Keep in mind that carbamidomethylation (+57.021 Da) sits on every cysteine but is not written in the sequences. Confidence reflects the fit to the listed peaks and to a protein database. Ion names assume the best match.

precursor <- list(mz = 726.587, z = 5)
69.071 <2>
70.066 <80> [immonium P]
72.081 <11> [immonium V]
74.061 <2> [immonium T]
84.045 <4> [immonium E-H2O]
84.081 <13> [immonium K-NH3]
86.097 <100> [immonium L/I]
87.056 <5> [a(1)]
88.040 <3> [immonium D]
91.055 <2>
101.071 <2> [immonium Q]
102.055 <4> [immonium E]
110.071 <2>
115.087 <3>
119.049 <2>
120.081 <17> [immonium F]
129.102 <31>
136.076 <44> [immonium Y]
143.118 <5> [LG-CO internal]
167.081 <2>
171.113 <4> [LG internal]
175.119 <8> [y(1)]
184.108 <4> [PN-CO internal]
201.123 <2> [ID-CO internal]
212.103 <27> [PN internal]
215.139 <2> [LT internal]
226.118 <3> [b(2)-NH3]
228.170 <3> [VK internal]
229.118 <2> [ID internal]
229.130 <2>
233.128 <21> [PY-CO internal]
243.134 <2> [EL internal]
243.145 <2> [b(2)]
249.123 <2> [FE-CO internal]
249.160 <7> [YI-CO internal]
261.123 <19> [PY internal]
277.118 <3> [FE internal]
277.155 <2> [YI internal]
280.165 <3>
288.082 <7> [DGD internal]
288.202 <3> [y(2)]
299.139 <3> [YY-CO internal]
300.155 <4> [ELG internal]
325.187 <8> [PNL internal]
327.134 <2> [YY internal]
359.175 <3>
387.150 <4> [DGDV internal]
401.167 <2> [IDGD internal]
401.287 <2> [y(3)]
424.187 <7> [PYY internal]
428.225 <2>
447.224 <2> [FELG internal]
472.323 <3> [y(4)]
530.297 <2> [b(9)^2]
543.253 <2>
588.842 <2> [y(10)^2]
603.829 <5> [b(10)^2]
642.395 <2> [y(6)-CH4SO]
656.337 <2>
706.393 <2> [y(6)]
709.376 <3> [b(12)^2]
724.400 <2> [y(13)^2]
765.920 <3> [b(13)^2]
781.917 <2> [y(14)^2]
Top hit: NKKFELGLEFPNLPYYIDGDVKLTQSM(ox)AIIR
Estimated confidence: probable
Share of listed intensity explained: 89%; Bonds covered: 13 of 30; From protein: Glutathione S-transferase class-mu 26 kDa isozyme (P08515); Location: 43-73; Order not shown by the fragments: N1-K2, K3-E9, P11-N12, P14-I17, G19-V21, K22-Q25, S26-M27

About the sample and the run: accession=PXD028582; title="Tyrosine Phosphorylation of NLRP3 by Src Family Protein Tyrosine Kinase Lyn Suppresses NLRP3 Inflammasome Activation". Taxonomy: Mus musculus. The proteins were cleaved with trypsin. Recorded on Q Exactive HF.